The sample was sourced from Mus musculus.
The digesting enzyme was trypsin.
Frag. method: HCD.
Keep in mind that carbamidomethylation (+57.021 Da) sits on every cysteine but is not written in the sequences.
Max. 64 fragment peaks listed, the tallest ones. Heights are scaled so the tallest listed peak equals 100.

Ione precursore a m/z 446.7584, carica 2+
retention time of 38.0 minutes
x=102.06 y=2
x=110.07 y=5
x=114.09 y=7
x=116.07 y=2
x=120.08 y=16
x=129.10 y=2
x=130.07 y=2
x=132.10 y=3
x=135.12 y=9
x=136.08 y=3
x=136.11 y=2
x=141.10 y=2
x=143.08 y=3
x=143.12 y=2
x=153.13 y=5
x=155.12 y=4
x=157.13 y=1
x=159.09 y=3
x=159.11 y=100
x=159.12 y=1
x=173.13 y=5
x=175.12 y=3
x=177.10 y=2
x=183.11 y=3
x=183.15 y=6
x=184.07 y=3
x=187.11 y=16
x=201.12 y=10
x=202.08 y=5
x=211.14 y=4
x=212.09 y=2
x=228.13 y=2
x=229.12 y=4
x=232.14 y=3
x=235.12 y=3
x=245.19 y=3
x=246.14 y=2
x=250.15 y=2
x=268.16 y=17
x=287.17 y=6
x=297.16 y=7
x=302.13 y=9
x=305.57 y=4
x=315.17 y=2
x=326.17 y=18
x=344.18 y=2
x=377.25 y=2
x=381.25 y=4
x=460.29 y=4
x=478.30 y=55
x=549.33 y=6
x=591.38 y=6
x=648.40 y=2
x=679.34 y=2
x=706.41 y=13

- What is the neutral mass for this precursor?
  891.502 Da, which is the difference m/z − 1.00728 multiplied by 2.

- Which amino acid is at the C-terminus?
  K = lysine.

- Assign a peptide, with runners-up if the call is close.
  TAELPLDK[Label:13C(6)] [99%]

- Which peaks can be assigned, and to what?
  102.06 [immonium E], 135.12 [y1-H2O], 136.11 [y1-NH3], 153.13 [y1], 250.15 [y2-H2O], 268.16 [y2], 302.13 [b3], 326.17 [PLD internal], 381.25 [y3], 460.29 [y4-H2O], 478.30 [y4], 591.38 [y5]

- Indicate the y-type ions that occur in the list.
  y1, y2, y3, y4 and y5.